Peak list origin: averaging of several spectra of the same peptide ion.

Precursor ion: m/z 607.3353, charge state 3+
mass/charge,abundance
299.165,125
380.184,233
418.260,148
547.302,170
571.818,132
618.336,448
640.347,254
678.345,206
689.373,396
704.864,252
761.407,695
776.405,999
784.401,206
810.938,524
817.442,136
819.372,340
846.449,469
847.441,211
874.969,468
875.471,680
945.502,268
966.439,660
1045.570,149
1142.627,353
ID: AGAVLEHPAVVSAAETLGK 99%
PTMs: none
Elemental formula: C80H134N22O26
Calculated monoisotopic mass: 1818.9840 Da
Intensity explained: 76%
Assignments: {"b4": 299.17, "internal-LEH": 380.18, "y4": 418.26, "y5": 547.30, "y12++": 571.82, "y6": 618.34, "y13++": 640.35, "b7": 678.35, "y7": 689.37, "y14++": 704.86, "y15++": 761.41, "y8": 776.41, "y16++": 810.94, "y18++": 874.97, "y9": 875.47, "b10": 945.50, "y11": 1045.57, "y12": 1142.63}

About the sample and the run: The sample is from Zea mays. Method used for fragmentation: CID.